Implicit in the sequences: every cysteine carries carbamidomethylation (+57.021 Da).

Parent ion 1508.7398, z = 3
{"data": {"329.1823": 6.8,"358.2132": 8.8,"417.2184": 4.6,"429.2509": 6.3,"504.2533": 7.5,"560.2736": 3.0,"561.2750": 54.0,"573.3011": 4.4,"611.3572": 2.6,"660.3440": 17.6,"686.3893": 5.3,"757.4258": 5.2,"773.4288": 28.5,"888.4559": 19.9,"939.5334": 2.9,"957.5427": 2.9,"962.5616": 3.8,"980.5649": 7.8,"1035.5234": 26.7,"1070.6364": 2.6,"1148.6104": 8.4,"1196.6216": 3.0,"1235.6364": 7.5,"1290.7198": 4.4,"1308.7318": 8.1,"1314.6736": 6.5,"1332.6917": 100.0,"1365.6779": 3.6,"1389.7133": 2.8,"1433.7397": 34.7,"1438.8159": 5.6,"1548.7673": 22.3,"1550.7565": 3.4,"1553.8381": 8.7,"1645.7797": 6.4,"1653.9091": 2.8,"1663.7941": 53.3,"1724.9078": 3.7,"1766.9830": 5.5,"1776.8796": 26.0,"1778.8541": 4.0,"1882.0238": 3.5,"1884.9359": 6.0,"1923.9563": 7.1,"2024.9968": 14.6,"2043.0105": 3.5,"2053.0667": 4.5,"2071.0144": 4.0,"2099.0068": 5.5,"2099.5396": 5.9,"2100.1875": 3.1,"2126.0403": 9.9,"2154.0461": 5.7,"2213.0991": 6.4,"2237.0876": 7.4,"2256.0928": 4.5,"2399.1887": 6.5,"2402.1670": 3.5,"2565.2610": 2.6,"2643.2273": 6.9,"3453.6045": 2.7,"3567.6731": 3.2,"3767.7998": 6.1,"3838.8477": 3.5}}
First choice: TNIPFLASLLTHPTFIDGNCWTTFIDDTPSLFDLVGSQNR
Probability: 0.99
Modifications: only the fixed ones
Chemical formula: C205H307N51O63S
Bonds covered: 28 of 39
Source protein: Pyruvate carboxylase (SMACR_05967, A0A8S8ZUM7)
Species: Sordaria macrospora
Residues whose order the peaks leave open: T1-I3, P4-F5, S8-L9, L10-H12, P13-F15, G18-N19, Q38-R40
Matched peaks: 417.2184: y(3); 504.2533: y(4); 561.2750: y(5); 660.3440: y(6); 773.4288: y(7); 888.4559: y(8); 1035.5234: y(9); 1148.6104: y(10); 1235.6364: y(11); 1332.6917: y(12); 1433.7397: y(13); 1548.7673: y(14); 1663.7941: y(15); 1776.8796: y(16); 1923.9563: y(17); 2024.9968: y(18); 2126.0403: y(19); 2643.2273: y(23); 3567.6731: y(31); 3767.7998: y(33); 3838.8477: y(34); 329.1823: b(3); 573.3011: b(5); 686.3893: b(6); 757.4258: b(7); 957.5427: b(9); 1308.7318: b(12); 1653.9091: b(15); 1766.9830: b(16); 1882.0238: b(17); 2053.0667: b(19); 2213.0991: b(20); 2399.1887: b(21); 1314.6736: y(12)-H2O; 1645.7797: y(15)-H2O; 939.5334: b(9)-H2O; 1290.7198: b(12)-H2O; 1365.6779: b(24)-H2O^2; 358.2132: internal-IPF; 429.2509: internal-PFLA; 560.2736: internal-PSLFD

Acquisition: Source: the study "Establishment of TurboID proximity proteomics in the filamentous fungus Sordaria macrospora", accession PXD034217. Sample organism: Sordaria macrospora. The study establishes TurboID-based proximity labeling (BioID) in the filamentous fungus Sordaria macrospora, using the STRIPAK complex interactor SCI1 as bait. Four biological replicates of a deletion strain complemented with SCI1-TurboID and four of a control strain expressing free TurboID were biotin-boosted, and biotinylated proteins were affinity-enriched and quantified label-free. Conditions of this sample: material: mycelium; medium: Sordaria Westergaard's medium with 50 nM biotin and 40 mg/L arginine; time: 4 days growth; treatment: biotin boost 10 µM, 30 min; extract: biotin affinity purification (Strep-Tactin). Digested with trypsin. Recorded on Q Exactive HF. These are deconvoluted peaks, so an ion of higher charge, the precursor included, can appear at its 1+ m/z.